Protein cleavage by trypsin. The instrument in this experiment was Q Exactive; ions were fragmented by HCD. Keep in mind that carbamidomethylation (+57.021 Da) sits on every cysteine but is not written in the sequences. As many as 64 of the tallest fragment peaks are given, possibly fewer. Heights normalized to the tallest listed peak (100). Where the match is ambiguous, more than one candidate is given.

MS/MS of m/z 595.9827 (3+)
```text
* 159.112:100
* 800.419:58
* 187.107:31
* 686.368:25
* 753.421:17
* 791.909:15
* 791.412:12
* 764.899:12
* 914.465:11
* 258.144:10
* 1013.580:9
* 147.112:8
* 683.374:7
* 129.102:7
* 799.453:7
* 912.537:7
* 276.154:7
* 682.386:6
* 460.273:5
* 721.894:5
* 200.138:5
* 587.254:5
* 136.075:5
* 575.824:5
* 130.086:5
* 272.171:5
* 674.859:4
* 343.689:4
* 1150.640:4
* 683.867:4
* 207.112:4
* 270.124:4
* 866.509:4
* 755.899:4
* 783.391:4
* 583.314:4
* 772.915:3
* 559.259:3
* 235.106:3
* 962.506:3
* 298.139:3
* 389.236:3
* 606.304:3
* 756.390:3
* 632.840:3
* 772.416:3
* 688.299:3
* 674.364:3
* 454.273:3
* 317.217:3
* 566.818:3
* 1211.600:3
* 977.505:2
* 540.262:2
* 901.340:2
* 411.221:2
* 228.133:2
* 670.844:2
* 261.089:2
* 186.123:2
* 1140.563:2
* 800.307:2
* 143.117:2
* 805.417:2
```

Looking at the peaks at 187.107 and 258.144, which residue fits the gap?
Gap: 71.037 | Match: alanine (A) | Residue mass: 71.037

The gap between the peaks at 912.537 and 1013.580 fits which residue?
The spacing of 101.043 matches threonine (T), whose residue mass is 101.048.

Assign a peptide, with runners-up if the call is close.
SVAYTNHTLLPEALEK
Estimated confidence: 99%

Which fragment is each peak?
{"y1-H2O": 129.10, "y1-NH3": 130.09, "Imm-Y": 136.08, "y1": 147.11, "a2": 159.11, "b2": 187.11, "int AY-CO": 207.11, "int AY": 235.11, "b3": 258.14, "y2": 276.15, "int PEA": 298.14, "y6++": 343.69, "y3": 389.24, "int LPEA": 411.22, "y4": 460.27, "int PEALE": 540.26, "y10-H2O++": 566.82, "y10++": 575.82, "y11++": 632.84, "y12-H2O++": 674.36, "y12-NH3++": 674.86, "y12++": 683.37, "y6": 686.37, "b14++": 755.90, "y13-NH3++": 756.39, "y13++": 764.90, "y14-H2O++": 791.41, "y14-NH3++": 791.91, "y7": 799.45, "y14++": 800.42, "y8": 912.54, "y9": 1013.58, "y10": 1150.64}

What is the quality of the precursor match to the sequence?
Theoretical m/z = 595.9842, thus error = -2.6 ppm.

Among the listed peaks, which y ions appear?
y1, y2, y3, y4, y6, y7, y8, y9, y10, y11, y12, y13 and y14.

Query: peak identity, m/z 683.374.
Assignment for m/z 683.374: y12++, i.e. the last 12 residues (TNHTLLPEALEK), charge 2+.